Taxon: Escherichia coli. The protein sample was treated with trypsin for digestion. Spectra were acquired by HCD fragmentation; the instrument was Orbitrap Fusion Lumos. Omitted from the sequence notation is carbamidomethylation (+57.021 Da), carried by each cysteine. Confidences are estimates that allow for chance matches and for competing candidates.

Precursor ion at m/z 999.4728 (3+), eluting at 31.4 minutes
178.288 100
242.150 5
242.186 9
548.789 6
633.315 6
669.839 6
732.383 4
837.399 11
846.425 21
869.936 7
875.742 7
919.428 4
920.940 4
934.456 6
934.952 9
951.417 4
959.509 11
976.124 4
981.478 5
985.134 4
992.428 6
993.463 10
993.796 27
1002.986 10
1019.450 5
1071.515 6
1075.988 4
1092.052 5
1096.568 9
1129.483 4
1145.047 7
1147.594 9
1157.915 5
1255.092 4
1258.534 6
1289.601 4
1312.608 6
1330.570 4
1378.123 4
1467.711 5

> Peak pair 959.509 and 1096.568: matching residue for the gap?
Observed 137.059, residue mass 137.059, matched to histidine (H).

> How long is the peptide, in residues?
Residues: 27.

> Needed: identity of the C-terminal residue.
R, arginine.

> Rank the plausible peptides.
AGLMDGYFHHEASIEGGQHLNVNVMNR (very strong, 99%)

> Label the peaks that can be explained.
993.796 p-NH3 3+ | 846.425 y7 | 959.509 y8 | 993.463 p-H2O 3+ | 1002.986 y18 2+ | 934.952 y17 2+ M+1 | 1096.568 y9 | 1145.047 y20 2+ | 869.936 y16 2+ | 934.456 y17 2+ | 1071.515 y19 2+ | 548.789 y9 2+ | 1312.608 y23 2+ | 669.839 y12 2+ | 992.428 b9 | 633.315 y5 | 1258.534 b11 | 1019.450 b19 2+ | 242.150 b3 | 1467.711 y13 | 1255.092 y22 2+ | 1075.988 b20 2+ | 732.383 y6 | 1378.123 y24 2+ | 1129.483 b10

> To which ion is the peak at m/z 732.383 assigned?
The identity of the m/z 732.383 peak is y6: the last 6 residues (VNVMNR), charge 1+.

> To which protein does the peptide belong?
Formate acetyltransferase 1 (pflB, P09373), residues 687 to 713.

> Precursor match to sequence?
Compared with the calculated m/z (999.4679), the error amounts to +4.9 ppm.